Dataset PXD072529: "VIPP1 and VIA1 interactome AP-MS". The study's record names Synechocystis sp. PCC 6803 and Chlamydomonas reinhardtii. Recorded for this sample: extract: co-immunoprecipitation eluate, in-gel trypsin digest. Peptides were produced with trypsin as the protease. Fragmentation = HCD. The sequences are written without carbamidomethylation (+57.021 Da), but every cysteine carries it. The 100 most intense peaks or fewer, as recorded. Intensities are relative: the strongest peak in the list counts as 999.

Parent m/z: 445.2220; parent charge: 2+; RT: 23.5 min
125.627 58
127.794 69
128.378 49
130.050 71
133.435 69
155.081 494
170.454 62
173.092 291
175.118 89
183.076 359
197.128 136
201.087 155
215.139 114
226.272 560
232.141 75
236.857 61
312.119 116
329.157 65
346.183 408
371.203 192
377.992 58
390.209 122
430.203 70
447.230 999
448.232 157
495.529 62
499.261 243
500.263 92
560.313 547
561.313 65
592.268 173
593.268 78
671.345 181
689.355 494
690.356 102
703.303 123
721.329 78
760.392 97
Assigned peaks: [(175.118, "y(1)+ +R"), (232.141, "y(2)+ +G"), (346.183, "y(3)+ +N"), (447.230, "y(4)+ +T"), (560.313, "y(5)+ +L"), (689.355, "y(6)+ +E"), (760.392, "y(7)+ +A"), (201.087, "b(2)+ +EA"), (329.157, "y(3)-NH3+"), (430.203, "y(4)-NH3+"), (671.345, "y(6)-H2O+"), (183.076, "b(2)-H2O+"), (312.119, "b(3)-H2O+"), (173.092, "a(2)+"), (197.128, "internal-LT-H2O"), (215.139, "internal-LT"), (448.232, "y(4)+ iso1"), (561.313, "y(5)+ iso1"), (690.356, "y(6)+ iso1")]
Sequence: EAELTNGR, high
PTMs: none
Monoisotopic mass: 888.4301 Da
Mass error: -0.7 ppm
Share of listed intensity explained: 63%
Backbone bonds with an ion: 7 of 7
Stretches of unproven order: none